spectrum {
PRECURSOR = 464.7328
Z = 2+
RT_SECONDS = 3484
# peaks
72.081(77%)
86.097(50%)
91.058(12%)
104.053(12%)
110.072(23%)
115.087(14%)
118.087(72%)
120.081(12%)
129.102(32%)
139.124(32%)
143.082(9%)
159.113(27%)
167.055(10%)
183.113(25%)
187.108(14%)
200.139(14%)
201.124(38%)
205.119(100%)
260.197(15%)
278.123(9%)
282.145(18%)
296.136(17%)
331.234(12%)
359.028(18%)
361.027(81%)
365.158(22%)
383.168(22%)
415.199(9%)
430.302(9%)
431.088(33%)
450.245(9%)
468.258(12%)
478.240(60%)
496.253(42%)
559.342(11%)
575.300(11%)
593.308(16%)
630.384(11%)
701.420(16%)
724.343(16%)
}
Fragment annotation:
72.081,V immonium
86.097,L/I immonium
104.053,M immonium
110.072,H immonium
118.087,y1
183.113,int. SL-18
187.108,y2-18
201.124,int. SL
205.119,y2
278.123,b3-18
296.136,b3
365.158,b4-18
383.168,b4
415.199,y4-18
468.258,a5
478.240,b5-18
496.253,b5
575.300,b6-18
593.308,b6
724.343,b7
Putative peptide: SAHSLPMSV, 99%
PTMs: none
Elemental formula: C39H65N11O13S
Explained intensity: 62%
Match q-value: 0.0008
Organism: Homo sapiens

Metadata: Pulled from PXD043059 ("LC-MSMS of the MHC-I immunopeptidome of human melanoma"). The sample comes from Homo sapiens. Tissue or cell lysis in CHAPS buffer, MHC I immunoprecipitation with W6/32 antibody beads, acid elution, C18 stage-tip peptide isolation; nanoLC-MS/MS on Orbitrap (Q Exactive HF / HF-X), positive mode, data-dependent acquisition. No protease digestion was performed before the peptides were measured.